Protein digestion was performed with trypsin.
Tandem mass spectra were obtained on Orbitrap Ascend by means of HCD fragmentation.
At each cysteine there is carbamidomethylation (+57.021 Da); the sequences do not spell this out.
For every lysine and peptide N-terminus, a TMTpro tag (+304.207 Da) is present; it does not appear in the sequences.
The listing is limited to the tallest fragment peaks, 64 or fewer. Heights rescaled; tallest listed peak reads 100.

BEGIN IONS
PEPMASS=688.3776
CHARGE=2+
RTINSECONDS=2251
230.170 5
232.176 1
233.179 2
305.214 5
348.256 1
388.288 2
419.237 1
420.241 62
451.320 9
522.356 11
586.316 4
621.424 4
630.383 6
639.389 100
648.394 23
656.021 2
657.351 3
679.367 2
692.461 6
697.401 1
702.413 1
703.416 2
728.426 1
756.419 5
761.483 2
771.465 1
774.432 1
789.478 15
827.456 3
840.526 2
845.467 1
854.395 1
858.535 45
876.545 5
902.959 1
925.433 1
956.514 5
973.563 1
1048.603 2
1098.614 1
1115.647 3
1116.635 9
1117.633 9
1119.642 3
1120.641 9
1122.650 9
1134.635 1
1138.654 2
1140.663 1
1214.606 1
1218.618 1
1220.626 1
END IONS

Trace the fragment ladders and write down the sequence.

Precursor (2+) at m/z 688.3776: neutral mass 1374.741 Da.

y ions in order from the C-terminus, measured from water plus a proton (19.018):
y1 451.320: +432.302 = K(+304.21)
y2 522.356: +71.036 = A
y3 621.424: +99.068 = V
y4 692.461: +71.037 = A
y? 956.514: +264.053 = a gap (residues unknown)
Remaining mass between the last y ion and MH+: 419.23 = D with the terminal +304.21

b series | from N-terminus | start H+ (1.007):
b1 420.241: +419.234 = D with the terminal +304.21
b? 854.395: +434.154 = a gap (residues unknown)
b? 925.433: +71.038 = A
From the last b ion to the whole peptide (MH+, less water): 432.30 = K(+304.21)

From these steps alone: D[264.053 Da]AVAK.

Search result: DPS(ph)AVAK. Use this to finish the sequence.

PS(ph) weighs 264.051, for the gap of 264.053.
Whole peptide: calculated 1374.741 Da, measured 1374.741.

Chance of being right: 0.99
Fragment annotation:
- 305.214: tag ion
- 420.241: b1
- 451.320: y1
- 522.356: y2
- 586.316: b3-H3PO4
- 621.424: y3
- 639.389: prec-H3PO4 2+
- 657.351: b4-H3PO4
- 679.367: prec-H2O 2+
- 692.461: y4
- 756.419: b5-H3PO4
- 761.483: y5-H3PO4
- 827.456: b6-H3PO4
- 854.395: b5
- 858.535: y6-H3PO4
- 925.433: b6
- 956.514: y6